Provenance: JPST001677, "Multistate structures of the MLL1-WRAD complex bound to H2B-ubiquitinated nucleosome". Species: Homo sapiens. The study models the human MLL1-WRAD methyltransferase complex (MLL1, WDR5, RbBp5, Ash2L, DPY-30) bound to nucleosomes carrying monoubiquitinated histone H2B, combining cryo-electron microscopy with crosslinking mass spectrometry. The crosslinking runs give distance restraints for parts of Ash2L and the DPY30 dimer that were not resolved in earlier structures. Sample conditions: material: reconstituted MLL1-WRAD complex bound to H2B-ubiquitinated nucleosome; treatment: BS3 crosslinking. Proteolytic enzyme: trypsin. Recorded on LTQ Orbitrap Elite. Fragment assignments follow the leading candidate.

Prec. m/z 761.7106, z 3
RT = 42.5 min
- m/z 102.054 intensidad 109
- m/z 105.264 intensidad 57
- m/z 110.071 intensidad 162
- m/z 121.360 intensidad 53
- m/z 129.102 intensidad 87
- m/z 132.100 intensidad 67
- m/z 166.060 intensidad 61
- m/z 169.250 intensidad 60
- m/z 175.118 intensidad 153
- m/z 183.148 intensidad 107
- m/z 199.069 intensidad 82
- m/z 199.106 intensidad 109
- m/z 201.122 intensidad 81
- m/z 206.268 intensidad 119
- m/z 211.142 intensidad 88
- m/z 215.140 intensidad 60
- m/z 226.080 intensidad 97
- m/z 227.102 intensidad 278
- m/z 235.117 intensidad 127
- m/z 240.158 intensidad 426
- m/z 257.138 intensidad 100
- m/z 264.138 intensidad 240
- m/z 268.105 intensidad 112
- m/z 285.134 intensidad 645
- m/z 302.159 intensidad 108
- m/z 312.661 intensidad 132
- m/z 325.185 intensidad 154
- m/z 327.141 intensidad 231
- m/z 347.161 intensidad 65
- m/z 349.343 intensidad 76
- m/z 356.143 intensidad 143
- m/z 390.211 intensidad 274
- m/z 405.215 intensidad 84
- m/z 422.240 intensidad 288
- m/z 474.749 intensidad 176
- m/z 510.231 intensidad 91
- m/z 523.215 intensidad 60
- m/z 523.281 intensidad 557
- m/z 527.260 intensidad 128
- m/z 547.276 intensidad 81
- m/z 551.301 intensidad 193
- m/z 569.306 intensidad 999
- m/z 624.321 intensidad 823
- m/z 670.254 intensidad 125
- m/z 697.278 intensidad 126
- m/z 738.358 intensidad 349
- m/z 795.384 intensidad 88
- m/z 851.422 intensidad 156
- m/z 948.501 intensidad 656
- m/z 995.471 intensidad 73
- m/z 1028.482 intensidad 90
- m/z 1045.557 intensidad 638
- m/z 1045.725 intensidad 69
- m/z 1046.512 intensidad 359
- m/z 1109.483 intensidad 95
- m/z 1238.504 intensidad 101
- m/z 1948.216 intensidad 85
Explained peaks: 175.118 y1 +R, 390.211 y4 +GSA, 527.260 y5 +H, 264.138 y5²⁺, 624.321 y6 +P, 312.661 y6²⁺, 738.358 y7 +N, 948.501 y9 +PL, 474.749 y9²⁺, 1045.557 y10 +P, 523.281 y10²⁺, 325.185 b5-NH3²⁺, 1046.512 b19-NH3²⁺, 183.148 int. PL-CO, 199.106 int. PE-CO, 211.142 int. PL, 227.102 int. PE, 235.117 int. PH, 257.138 int. FH-CO, 285.134 int. FH, 356.143 int. PEE, 422.240 int. PPLN, 102.054 imm. E, 110.071 imm. H
Interpretation: RFHKPEEANEPPLNPHGSAR - 0.90
PTMs: none | Chemical formula: C99H151N33O30 | Explained intensity: 61% | Bonds covered: 7 of 19 | Protein: Histone-lysine N-methyltransferase 2A (KMT2A, Q03164) | Protein positions: 3746-3765 | Order not shown by the fragments: R1-E10, P12-L13, G17-A19